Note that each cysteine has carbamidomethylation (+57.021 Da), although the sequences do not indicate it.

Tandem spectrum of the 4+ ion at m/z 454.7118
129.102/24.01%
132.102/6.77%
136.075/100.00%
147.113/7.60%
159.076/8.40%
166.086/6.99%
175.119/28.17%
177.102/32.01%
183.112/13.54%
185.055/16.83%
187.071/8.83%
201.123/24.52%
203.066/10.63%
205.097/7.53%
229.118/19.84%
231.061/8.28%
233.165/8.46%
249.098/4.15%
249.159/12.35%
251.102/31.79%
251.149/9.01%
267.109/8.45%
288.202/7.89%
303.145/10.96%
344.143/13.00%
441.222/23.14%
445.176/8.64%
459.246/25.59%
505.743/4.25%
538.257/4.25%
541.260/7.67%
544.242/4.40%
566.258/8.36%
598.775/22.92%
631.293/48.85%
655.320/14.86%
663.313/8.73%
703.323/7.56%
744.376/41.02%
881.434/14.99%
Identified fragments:
* 175.119 = y1 +R
* 459.246 = y3 +FH
* 631.293 = y5 +GD
* 744.376 = y6 +L
* 881.434 = y7 +H
* 441.222 = y7^2+
* 505.743 = y8^2+ +E
* 541.260 = y9^2+ +A
* 598.775 = y10^2+ +D
* 655.320 = y11^2+ +I
* 229.118 = b2 +LD
* 344.143 = b3 +D
* 201.123 = a2
* 159.076 = internal DA-CO
* 187.071 = internal DA
* 203.066 = internal DD-CO
* 231.061 = internal DD
* 249.098 = internal EH-H2O
* 251.149 = internal HL
* 267.109 = internal EH
* 136.075 = imm. Y
Peptide call: LDDYIDAEHLGDFHR, probability 0.99
Modified residues: none; Calculated mass: 1814.8224 Da; Share of listed intensity explained: 66%; Protein match: Proteasome inhibitor PI31 subunit (PSMF1, Q92530); Protein's organism: Homo sapiens; Observed mass: 1814.818 Da

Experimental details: Sample: Homo sapiens. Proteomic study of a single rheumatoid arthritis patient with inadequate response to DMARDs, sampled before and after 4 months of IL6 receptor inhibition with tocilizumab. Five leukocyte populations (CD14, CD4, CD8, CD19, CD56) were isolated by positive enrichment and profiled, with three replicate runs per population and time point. Sample conditions: clinical group: rheumatoid arthritis; material: CD14+ monocytes; treatment: tocilizumab; time: 4 months; method: LC-MS/MS Q Exactive. Fragmentation was carried out by HCD.